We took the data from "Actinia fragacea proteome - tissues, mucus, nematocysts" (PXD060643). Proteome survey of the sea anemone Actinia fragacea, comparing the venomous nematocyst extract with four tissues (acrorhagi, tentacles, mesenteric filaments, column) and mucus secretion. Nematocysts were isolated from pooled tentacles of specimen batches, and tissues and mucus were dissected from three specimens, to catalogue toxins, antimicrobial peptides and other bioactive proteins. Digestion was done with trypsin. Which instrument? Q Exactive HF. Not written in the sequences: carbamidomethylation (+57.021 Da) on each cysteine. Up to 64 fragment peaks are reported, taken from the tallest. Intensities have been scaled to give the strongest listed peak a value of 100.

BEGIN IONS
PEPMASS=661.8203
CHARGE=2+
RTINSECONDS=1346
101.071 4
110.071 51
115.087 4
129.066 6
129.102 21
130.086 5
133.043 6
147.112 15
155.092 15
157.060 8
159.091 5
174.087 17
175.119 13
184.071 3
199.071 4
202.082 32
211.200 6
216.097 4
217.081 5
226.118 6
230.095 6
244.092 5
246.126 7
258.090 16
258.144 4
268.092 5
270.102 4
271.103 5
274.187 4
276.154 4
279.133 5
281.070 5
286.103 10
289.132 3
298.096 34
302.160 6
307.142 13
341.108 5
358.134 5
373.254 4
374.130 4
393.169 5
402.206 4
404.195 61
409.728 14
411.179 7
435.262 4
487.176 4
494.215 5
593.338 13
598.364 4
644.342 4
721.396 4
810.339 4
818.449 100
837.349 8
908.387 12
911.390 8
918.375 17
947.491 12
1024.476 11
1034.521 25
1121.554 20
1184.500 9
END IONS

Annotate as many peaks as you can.
  101.071 imm(Q)
  174.087 a2
  175.119 y1
  184.071 b2-H2O
  202.082 b2
  271.103 b3-H2O
  274.187 y2
  358.134 b4-H2O
  373.254 y3
  409.728 y7^2
  487.176 b5-H2O
  593.338 y5
  644.342 internal-PQGYVV
  721.396 y6
  818.449 y7
  947.491 y8
  1034.521 y9
  1121.554 y10

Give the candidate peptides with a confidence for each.
NSSSEPQGYVVR
Confidence: firm, 99%

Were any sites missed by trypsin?
The peptide contains none.

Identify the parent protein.
Vigilin-like (LOC116290901, A0A6P8HFY0, Actinia tenebrosa), residues 1222 to 1233.

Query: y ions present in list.
y1, y2, y3, y5, y6, y7, y8, y9 and y10.